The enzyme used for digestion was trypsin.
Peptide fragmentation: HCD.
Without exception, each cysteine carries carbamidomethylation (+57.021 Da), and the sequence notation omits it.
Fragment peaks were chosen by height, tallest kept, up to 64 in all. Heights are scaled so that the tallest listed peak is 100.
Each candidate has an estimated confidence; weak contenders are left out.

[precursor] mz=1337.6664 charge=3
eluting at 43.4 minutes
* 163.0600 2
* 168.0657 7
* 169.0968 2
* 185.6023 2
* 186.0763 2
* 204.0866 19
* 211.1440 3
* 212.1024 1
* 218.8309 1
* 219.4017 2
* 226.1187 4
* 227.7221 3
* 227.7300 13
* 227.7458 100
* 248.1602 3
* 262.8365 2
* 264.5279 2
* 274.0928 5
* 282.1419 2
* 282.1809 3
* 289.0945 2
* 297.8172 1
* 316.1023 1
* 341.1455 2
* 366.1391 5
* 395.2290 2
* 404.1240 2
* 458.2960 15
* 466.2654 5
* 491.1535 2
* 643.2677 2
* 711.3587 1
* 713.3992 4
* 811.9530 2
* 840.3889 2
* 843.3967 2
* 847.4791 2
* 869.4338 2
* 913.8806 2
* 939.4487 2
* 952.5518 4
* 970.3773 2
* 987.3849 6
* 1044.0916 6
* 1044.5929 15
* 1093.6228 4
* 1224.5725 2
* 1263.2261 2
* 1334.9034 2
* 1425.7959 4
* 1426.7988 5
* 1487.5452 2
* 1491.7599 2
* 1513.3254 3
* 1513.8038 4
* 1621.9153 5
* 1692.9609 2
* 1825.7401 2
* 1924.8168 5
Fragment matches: {"y2": 248.1602, "internal PSP": 282.1419, "internal PLA": 282.1809, "b2": 289.0945, "internal PQD": 341.1455, "internal PSPL": 395.2290, "b3": 404.1240, "y4": 458.2960, "internal PSPLA": 466.2654, "b4": 491.1535, "y14^2": 713.3992, "b9": 987.3849, "y21^2": 1044.0916, "y21^2 M+1": 1044.5929, "y22^2": 1093.6228, "y14": 1425.7959, "y14 M+1": 1426.7988, "b13": 1487.5452, "y16": 1621.9153, "y17": 1692.9609, "b16": 1825.7401, "b17": 1924.8168}
Candidate: CQDSPNPTSPQDCPQIVPSPLAPVPTGGSQDILVPLTK (prob. 0.90)
Elemental formula: C173H280N46O59S2
Theoretical neutral mass: 4009.9765 Da
Mass error: +0.2 ppm
Bond coverage: 12 of 37
Neutral mass: 4009.977 Da
Order taken from the database: C1-Q2, P5-S9, P10-C13, P14-I16, P18-L21, P23-V24, P25-V34, P35-L36, T37-K38